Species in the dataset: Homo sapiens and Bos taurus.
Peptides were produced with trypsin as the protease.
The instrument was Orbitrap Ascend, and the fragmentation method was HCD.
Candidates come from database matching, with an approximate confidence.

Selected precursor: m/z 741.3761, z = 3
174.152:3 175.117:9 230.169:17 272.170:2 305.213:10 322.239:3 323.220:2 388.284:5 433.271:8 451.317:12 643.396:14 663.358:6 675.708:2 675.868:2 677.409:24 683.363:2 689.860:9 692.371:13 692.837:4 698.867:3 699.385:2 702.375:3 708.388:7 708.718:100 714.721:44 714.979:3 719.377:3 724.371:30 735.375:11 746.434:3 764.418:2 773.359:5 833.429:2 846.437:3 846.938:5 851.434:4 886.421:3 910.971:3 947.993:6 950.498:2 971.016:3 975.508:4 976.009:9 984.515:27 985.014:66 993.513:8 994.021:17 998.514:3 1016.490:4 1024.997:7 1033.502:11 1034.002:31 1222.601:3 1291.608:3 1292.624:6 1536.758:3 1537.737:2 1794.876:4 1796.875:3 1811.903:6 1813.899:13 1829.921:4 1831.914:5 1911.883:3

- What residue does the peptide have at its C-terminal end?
  K = lysine.

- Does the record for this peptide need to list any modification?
  Yes, a TMTpro tag on the N-terminus, phosphorylation on S11 and a TMTpro tag on K14.

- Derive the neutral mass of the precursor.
  (m/z − 1.00728) × 3 = 2221.106 Da.

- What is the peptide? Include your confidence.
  {"(tmtpro)-QTETSVNASRS(ph)PEK(tmtpro)": "98%"}

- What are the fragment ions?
  708.72 -> p-H3PO4+++, 724.37 -> b11-H3PO4++, 677.41 -> y3, 451.32 -> y1, 735.38 -> p-H2O+++, 305.21 -> intact tag, 689.86 -> b10++, 433.27 -> b1, 663.36 -> b3, 773.36 -> b11++, 846.94 -> y13-H3PO4++ iso1, 851.43 -> b5, 746.43 -> y4-H3PO4, 846.44 -> y13-H3PO4++, 1222.60 -> b9, 950.50 -> b6, 833.43 -> b5-H2O

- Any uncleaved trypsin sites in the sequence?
  Number missed: 1, directly after R10.

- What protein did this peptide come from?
  M-phase phosphoprotein 9 (MPHOSPH9, Q99550, Homo sapiens), residues 927 to 940.